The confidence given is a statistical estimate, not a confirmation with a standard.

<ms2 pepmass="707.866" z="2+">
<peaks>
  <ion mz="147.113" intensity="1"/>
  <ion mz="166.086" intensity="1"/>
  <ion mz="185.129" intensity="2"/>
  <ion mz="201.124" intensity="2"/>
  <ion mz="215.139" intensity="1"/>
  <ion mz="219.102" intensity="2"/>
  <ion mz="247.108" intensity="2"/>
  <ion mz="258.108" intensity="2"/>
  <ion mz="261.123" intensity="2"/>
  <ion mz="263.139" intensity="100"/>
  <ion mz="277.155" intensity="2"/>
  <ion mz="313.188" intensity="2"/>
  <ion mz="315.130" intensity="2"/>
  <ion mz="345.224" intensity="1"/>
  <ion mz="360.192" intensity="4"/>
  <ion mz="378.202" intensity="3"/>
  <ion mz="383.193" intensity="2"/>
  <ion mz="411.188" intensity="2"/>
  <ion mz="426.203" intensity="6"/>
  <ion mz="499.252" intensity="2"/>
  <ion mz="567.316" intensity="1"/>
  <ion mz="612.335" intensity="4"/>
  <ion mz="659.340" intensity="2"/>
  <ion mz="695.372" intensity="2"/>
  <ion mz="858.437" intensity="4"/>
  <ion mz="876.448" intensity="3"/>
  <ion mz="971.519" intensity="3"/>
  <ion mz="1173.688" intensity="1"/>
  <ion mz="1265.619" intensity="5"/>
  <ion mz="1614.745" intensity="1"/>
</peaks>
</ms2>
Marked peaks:
y(1) +F 166.086
y(2) +P 263.139
y(3) +Y 426.203
b(2) +LA 185.129
b(3) +Q 313.188
b(5) +EG 499.252
b(6) +I 612.335
b(8) +YT 876.448
b(8)-H2O 858.437
b(9)-H2O 971.519
TL internal 215.139
QE internal 258.108
YP internal 261.123
IY internal 277.155
QEG internal 315.130
IYT-H2O internal 360.192
IYT internal 378.202
Rank 1: LAQEGIYTLYPF
Posterior probability: 99%
Formula: C69H99N13O19
Monoisotopic mass: 1413.7180 Da
Share of listed intensity explained: 85%
Cleavages seen: 8 of 11
Source protein: RNA cytosine C(5)-methyltransferase NSUN2 (Nsun2, Q1HFZ0)
Protein positions: 602-613

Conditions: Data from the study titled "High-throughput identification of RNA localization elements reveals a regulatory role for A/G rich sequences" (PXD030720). The origin of the sample is Mus musculus. The sample: material: RNA pull-down eluate from differentiated neuronal cell lysate; extract: desthiobiotinylated RNA affinity purification. The protease used was trypsin. Mass spectrometer used: Q Exactive HF. These are deconvoluted peaks, so an ion of higher charge, the precursor included, can appear at its 1+ m/z.